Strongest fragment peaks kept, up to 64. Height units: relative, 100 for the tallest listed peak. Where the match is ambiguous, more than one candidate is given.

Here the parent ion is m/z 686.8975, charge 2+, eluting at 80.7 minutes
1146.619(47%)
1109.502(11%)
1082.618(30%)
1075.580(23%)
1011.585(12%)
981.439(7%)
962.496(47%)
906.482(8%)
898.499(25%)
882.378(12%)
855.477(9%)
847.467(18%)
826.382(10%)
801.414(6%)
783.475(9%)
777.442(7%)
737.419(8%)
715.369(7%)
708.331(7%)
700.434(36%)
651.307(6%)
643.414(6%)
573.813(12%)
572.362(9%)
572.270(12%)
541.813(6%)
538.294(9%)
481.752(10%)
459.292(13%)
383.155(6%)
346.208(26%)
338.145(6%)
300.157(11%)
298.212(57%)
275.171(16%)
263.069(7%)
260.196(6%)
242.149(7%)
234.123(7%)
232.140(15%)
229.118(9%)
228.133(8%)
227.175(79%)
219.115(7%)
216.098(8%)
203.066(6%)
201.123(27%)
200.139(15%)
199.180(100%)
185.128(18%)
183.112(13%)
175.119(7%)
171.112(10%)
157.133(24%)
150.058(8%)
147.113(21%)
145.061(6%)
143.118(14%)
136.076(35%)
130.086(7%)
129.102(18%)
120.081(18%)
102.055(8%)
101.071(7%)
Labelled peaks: 129.102 -> y1-H2O | 130.086 -> y1-NH3 | 147.113 -> y1 | 157.133 -> internal IA-CO | 185.128 -> internal IA | 199.180 -> a2 | 200.139 -> y2-H2O | 201.123 -> y2-NH3 | 227.175 -> b2 | 229.118 -> internal LD | 242.149 -> internal GAL | 263.069 -> internal DM[Oxidation] | 275.171 -> y3 | 298.212 -> b3 | 300.157 -> internal ALD | 346.208 -> y4 | 459.292 -> y5 | 481.752 -> y10^2+ | 538.294 -> y11^2+ | 541.813 -> y12-CH4SO^2+ | 573.813 -> y12^2+ | 643.414 -> y7 | 700.434 -> y8 | 737.419 -> b8-CH4SO | 783.475 -> y9-CH4SO | 801.414 -> b8 | 847.467 -> y9 | 898.499 -> y10-CH4SO | 962.496 -> y10 | 1011.585 -> y11-CH4SO | 1075.580 -> y11 | 1082.618 -> y12-CH4SO | 1146.619 -> y12
Sequence: LIALDM[Oxidation]GALIAGAK (almost certain, 99%)
Modifications: oxidation on M6 | Formula: C61H109N15O18S | Precursor mass error: +0.6 ppm | Explained intensity: 72% | Bond coverage: 11 of 13 | Protein: Clp R domain-containing protein (AXG93_4368s1120, A0A176VZ33) | Residues: 238-251 | Taxon: Marchantia polymorpha | Residues whose order the peaks leave open: G12-A13

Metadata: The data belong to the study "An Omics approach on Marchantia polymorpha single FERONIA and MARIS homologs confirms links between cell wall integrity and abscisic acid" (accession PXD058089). Derived from Marchantia polymorpha. Recorded for this sample: run type: fraction series; material: thallus with rhizoids; pooled conditions: Tak-1, Tak-2, Mpfer-1, Mpmri-1; extract: strong cation exchange fractionation; fraction: SCX fraction 6. The proteins had been digested by trypsin. Fragment spectra were generated by HCD and measured on Q Exactive Plus.